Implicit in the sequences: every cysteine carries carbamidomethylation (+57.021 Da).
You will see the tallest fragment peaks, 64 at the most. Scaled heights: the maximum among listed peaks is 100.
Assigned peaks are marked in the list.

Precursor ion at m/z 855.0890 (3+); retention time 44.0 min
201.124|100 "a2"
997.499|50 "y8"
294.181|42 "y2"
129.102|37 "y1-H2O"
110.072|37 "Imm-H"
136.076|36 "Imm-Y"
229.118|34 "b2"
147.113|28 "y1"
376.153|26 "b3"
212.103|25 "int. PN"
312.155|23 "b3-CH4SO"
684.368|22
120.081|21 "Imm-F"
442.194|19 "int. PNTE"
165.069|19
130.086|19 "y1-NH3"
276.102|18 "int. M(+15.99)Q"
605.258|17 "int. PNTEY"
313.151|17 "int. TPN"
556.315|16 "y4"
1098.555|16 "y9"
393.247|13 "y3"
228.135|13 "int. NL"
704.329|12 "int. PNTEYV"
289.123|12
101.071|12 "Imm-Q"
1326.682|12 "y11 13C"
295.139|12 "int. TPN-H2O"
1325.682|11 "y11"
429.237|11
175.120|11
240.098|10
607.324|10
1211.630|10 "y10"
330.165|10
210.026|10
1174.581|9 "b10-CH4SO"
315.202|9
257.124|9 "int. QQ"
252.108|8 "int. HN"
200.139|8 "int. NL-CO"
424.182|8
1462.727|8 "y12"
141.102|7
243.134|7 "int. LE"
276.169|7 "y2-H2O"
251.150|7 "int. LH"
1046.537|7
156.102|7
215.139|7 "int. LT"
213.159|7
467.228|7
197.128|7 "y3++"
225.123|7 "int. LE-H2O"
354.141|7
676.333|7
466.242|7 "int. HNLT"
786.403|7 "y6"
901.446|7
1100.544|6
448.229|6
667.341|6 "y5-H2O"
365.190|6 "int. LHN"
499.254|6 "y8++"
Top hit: DIM(+15.99)QQNLELHNLTPNTEYVFK
Posterior probability: 99%
Formula: C113H175N29O37S; Intensity explained: 80%; Cleavages seen: 12 of 20; Taxon: Homo sapiens; Precursor neutral mass: 2562.245 Da

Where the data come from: Species sampled: Homo sapiens. The digest was prepared with trypsin. Fragmented by HCD.